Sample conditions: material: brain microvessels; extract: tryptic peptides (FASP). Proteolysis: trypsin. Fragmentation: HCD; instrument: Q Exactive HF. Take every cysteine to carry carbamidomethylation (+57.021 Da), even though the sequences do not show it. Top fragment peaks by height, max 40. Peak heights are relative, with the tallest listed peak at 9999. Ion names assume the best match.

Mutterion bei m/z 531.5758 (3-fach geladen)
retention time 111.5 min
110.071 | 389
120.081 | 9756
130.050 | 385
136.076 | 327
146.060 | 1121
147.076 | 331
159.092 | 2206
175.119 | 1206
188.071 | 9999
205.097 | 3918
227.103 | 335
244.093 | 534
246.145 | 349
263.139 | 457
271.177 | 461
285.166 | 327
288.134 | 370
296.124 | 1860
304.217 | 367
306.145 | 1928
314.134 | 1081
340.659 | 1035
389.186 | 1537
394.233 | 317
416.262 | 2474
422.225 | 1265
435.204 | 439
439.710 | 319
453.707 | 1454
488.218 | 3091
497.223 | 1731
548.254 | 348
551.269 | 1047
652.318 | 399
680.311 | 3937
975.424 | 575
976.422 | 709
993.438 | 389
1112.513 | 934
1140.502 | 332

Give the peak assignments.
205.097 y1
306.145 y2
285.166 b2
422.225 b3
551.269 b4
680.311 b5
340.659 b5++
389.186 b6++
453.707 b7++
993.438 b8
497.223 b8++
1140.502 b9
288.134 y2-H2O
435.204 y3-H2O
975.424 b8-H2O
488.218 b8-H2O++
394.233 a3
652.318 a5
1112.513 a9
227.103 EP internal
296.124 PES-H2O internal
314.134 PES internal
110.071 imm. H
120.081 imm. F
159.092 imm. W
976.422 b8-H2O 13C

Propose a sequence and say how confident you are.
RQHEEPESFFTW (0.99)

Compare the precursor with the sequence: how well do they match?
Error 0.0 ppm vs. calculated m/z 531.5758.

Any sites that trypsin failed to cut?
1, namely after R1.